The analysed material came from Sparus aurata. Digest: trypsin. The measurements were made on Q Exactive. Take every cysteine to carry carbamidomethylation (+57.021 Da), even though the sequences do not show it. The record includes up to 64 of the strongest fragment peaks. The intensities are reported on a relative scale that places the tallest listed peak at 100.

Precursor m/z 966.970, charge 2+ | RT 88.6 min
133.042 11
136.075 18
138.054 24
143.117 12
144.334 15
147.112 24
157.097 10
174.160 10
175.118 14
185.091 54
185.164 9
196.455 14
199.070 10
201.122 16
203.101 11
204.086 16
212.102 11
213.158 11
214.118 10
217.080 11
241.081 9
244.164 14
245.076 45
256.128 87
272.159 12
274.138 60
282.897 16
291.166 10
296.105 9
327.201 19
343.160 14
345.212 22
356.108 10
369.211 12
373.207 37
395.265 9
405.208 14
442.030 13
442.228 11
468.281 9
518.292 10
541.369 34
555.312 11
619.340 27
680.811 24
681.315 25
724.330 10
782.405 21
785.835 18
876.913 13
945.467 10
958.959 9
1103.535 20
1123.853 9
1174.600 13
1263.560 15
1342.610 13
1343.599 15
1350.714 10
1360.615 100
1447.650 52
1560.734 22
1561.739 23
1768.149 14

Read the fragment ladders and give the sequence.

From precursor m/z 966.970 and charge 2+, the neutral mass comes to 1931.925 Da.

The y series goes from the C-terminus, and its starting value is water plus a proton (19.018):
y1 147.112: +128.094 = K
y3 291.166: +144.054 = a gap that may be G + S (this step gives no order)
y4 405.208: +114.042 = N
y5 518.292: +113.084 = L/I
y6 619.340: +101.048 = T
y7 782.405: +163.065 = Y
y8 945.467: +163.062 = Y
y10 1103.535: +158.068 = a gap that may be A + S, or G + T (this step gives no order)
y11 1263.560: +160.025 = C(+57.02)
y12 1360.615: +97.055 = P
y13 1447.650: +87.035 = S
y14 1560.734: +113.084 = L/I
Subtract the last y ion from the whole peptide (MH+): 372.20 = a gap of unknown composition

b ladder, read from the N-terminal end, beginning with a proton (1.007):
b2 203.101: +202.094 = a gap that may be A + M, or T + T (this step gives no order)
b3 274.138: +71.037 = A
b4 373.207: +99.069 = V

Partial sequence: {202.094}AVLSPC{158.068}YYTLN{144.054}K. Leu and Ile weigh the same, so both are written L.

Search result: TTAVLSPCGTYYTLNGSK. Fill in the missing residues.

Gap 202.094 -> TT (202.095)
Gap 158.068 -> GT (158.069)
Gap 144.054 -> GS (144.053)
Calculated mass 1931.930 Da; observed 1931.925 Da.

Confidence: very high, 99%
Annotation: 133.042 [imm. C(cam)]; 136.075 [imm. Y]; 147.112 [y1]; 185.091 [b2-H2O]; 185.164 [internal-VL-CO]; 201.122 [internal-LS]; 203.101 [b2]; 213.158 [internal-VL]; 256.128 [b3-H2O]; 272.159 [internal-TAV]; 274.138 [b3]; 291.166 [y3]; 345.212 [a4]; 373.207 [b4]; 405.208 [y4]; 468.281 [b5-H2O]; 518.292 [y5]; 555.312 [b6-H2O]; 619.340 [y6]; 680.811 [y12 2+]; 681.315 [y12 2+ iso1]; 724.330 [y13 2+]; 782.405 [y7]; 945.467 [y8]; 1103.535 [y10]; 1263.560 [y11]; 1342.610 [y12-H2O]; 1343.599 [y12-NH3]; 1360.615 [y12]; 1447.650 [y13]; 1560.734 [y14]; 1561.739 [y14 iso1]